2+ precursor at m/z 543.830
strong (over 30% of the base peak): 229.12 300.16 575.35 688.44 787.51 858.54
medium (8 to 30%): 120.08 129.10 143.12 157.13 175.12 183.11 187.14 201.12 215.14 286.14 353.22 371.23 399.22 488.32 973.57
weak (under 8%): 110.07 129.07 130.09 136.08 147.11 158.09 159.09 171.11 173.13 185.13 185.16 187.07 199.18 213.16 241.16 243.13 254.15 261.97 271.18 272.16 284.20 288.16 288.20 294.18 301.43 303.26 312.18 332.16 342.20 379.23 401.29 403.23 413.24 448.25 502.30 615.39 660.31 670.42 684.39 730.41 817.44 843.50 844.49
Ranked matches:
  LDAVLSSLLR [0.99]
Modified residues: none
Formula: C48H87N13O15
Theoretical neutral mass: 1085.6445 Da
Cleavages seen: 9 of 9
Protein: ADP-dependent glucokinase (adpgk2, E7F6M4)
Residues: 38-47
Protein's organism: Danio rerio
Neutral mass: 1085.645 Da
Order not fixed by the main ion series: none
Matched peaks: internal-AV-CO 143.12, y1-NH3 158.09, internal-AV 171.11, y1 175.12, internal-VL-CO 185.16, internal-DA 187.07, a2 201.12, internal-VL 213.16, b2 229.12, y2-NH3 271.18, a3 272.16, internal-AVL 284.20, internal-DAV 286.14, internal-LSS 288.16, y2 288.20, b3 300.16, a4 371.23, b4 399.22, y3 401.29, y4 488.32, y5 575.35, y6-H2O 670.42, y6 688.44, y7 787.51, y8 858.54, y9 973.57
Probable co-eluting peptide: EIIDLVLDR/2 at m/z 543.31, with y3 403.23, y5 615.39, y6 730.41, y7 843.50

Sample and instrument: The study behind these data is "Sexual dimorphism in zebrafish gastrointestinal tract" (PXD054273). The biological material was derived from Danio rerio. Sample details: material: gastrointestinal tract. Proteolysis: trypsin. MS2 spectra: HCD, acquired on Q Exactive HF.